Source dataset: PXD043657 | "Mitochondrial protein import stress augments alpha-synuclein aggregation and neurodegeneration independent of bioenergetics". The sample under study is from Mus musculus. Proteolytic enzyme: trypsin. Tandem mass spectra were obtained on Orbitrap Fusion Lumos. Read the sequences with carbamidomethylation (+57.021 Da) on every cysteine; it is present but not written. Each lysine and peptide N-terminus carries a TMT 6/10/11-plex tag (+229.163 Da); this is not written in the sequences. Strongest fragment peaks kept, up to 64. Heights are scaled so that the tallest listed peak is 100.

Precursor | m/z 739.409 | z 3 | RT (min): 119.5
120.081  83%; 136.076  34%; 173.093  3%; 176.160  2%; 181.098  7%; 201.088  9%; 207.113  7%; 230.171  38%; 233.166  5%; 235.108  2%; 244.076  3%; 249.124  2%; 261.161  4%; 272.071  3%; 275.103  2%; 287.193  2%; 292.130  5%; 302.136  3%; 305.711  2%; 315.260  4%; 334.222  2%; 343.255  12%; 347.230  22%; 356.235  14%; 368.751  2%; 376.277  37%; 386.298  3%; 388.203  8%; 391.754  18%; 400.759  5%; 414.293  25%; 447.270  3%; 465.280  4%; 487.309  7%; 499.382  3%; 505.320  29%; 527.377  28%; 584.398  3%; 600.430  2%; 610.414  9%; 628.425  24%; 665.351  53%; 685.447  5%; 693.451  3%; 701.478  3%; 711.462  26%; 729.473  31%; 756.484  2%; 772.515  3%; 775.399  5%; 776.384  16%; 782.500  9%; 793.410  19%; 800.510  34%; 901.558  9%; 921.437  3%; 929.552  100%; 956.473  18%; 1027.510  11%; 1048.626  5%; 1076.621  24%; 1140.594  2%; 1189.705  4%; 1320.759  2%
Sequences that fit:
1) LALTTAEFLAYQCEK: very high, 99%
Modified residues: only the fixed ones
Molecular formula: C95[13C]8H164N20[15N]2O29S
Theoretical neutral mass: 2215.1964 Da
Share of listed intensity explained: 87%
Measured neutral mass: 2215.205 Da
Residues whose order the peaks leave open: none
Marked peaks: 120.08 Imm-F | 136.08 Imm-Y | 173.09 internal TA | 201.09 internal AE | 207.11 internal AY-CO | 230.17 intact tag | 233.17 internal FL-CO | 235.11 internal AY | 261.16 internal FL | 292.13 internal YQ | 302.14 internal TAE | 315.26 a1 | 343.26 b1 | 376.28 y1 | 386.30 a2 | 388.20 y4-H2O^2 | 414.29 b2 | 487.31 y2-H2O | 499.38 a3 | 505.32 y2 | 527.38 b3 | 600.43 a4 | 610.41 b4-H2O | 628.43 b4 | 665.35 y3 | 701.48 a5 | 711.46 b5-H2O | 729.47 b5 | 772.52 a6 | 775.40 y4-H2O | 776.38 y4-NH3 | 782.50 b6-H2O | 793.41 y4 | 800.51 b6 | 901.56 a7 | 929.55 b7 | 956.47 y5 | 1027.51 y6 | 1048.63 a8 | 1076.62 b8 | 1140.59 y7 | 1189.71 b9